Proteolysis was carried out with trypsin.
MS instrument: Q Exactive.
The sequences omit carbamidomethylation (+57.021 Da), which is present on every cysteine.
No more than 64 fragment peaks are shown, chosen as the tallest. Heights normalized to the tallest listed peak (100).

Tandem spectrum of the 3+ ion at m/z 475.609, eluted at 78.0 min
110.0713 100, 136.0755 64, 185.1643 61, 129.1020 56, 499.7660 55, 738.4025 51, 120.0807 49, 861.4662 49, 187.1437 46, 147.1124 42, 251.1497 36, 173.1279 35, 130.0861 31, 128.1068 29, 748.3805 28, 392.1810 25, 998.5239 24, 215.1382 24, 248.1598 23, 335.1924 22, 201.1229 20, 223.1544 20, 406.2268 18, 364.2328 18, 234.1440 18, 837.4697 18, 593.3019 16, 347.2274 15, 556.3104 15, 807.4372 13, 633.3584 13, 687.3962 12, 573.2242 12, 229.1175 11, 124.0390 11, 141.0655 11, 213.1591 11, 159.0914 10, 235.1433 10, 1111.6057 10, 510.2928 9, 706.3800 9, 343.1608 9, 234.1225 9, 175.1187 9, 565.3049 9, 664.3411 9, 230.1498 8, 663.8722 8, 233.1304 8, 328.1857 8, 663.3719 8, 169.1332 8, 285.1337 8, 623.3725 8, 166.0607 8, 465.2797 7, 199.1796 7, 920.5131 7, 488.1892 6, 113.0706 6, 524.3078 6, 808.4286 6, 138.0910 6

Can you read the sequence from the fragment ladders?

The 3+ precursor ion, m/z 475.609, has neutral mass 1423.805 Da.

The y ladder begins at 19.018 (water plus a proton) and is read from the C-terminus:
y1 147.1124: +128.0946 = K
y2 248.1598: +101.0474 = T
y3 335.1924: +87.0326 = S
y4 406.2268: +71.0344 = A
y6 633.3584: +227.1316 = a gap, perhaps A + R, or L/I + N, or Q + V
y7 748.3805: +115.0221 = D
y8 861.4662: +113.0857 = L/I
y9 998.5239: +137.0577 = H
y10 1111.6057: +113.0818 = L/I
End of the y ladder to MH+: 313.21 = a gap of unknown composition

Together the steps give <313.21>LHLD<227.1316>ASTK, with each open stretch written as its mass. L stands for leucine or isoleucine, which have the same mass.

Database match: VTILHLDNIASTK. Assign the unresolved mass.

- VTI: calculated 313.200, observed 313.21
- NI: calculated 227.127, observed 227.1316
Peptide mass: 1423.803 Da (calculated).

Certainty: very strong
Interpreted peaks:
147.1124,y1 +K
248.1598,y2 +T
335.1924,y3 +S
406.2268,y4 +A
633.3584,y6 +NI
748.3805,y7 +D
861.4662,y8 +L
998.5239,y9 +H
499.7660,y9²⁺
1111.6057,y10 +L
556.3104,y10²⁺
663.3719,y12²⁺ +TI
201.1229,b2 +VT
510.2928,b9²⁺
129.1020,y1-H2O
130.0861,y1-NH3
230.1498,y2-H2O
173.1279,a2
343.1608,int LDN
364.2328,int ILH
465.2797,int TILH
110.0713,immonium H
663.8722,y12²⁺ 13C